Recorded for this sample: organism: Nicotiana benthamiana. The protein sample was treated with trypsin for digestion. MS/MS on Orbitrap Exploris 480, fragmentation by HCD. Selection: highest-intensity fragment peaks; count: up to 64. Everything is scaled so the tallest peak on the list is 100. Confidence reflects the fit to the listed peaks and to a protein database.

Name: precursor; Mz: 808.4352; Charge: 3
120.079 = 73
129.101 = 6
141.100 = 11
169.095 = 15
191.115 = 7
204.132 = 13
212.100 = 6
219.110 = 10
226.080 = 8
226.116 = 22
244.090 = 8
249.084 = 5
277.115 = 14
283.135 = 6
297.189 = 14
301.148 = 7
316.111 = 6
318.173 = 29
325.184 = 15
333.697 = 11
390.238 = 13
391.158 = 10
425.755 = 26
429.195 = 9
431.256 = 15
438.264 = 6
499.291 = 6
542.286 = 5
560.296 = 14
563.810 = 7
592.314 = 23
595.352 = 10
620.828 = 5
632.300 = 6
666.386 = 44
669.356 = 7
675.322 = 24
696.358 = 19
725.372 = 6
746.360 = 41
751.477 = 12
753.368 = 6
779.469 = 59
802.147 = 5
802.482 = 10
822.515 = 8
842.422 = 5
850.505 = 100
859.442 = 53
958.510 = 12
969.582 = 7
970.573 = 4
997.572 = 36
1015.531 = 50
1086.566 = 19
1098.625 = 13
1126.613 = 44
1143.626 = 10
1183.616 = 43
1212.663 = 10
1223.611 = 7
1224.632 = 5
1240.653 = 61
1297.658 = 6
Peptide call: RPEVIAIAFENPAGVLADEINGK, probability 99%
Modifications: none | Theoretical neutral mass: 2422.2856 Da | Precursor mass error: -0.8 ppm | Backbone bonds with an ion: 17 of 22 | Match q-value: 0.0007 | Measured neutral mass: 2422.284 Da | Residues the ladder does not order: R1-I5, G22-K23
Peak assignments: 204.132 y2 | 318.173 y3 | 431.256 y4 | 560.296 y5 | 675.322 y6 | 746.360 y7 | 859.442 y8 | 958.510 y9 | 1015.531 y10 | 1086.566 y11 | 1183.616 y12 | 592.314 y12++ | 1297.658 y13 | 595.352 b5 | 666.386 b6 | 333.697 b6++ | 779.469 b7 | 390.238 b7++ | 850.505 b8 | 425.755 b8++ | 997.572 b9 | 499.291 b9++ | 1126.613 b10 | 563.810 b10++ | 1240.653 b11 | 620.828 b11++ | 669.356 b12++ | 129.101 y1-H2O | 301.148 y3-NH3 | 542.286 y5-H2O | 842.422 y8-NH3 | 325.184 b6-NH3++ | 696.358 b13-NH3++ | 751.477 a7 | 822.515 a8 | 969.582 a9 | 1098.625 a10 | 1212.663 a11 | 141.100 int. PA-CO | 169.095 int. PA | 191.115 int. AF-CO | 212.100 int. NP | 219.110 int. AF | 226.080 int. EN-H2O | 226.116 int. PAG | 244.090 int. EN | 277.115 int. FE | 283.135 int. NPA | 316.111 int. ADE | 391.158 int. FEN | 429.195 int. LADE | 438.264 int. PAGVL | 120.079 imm. F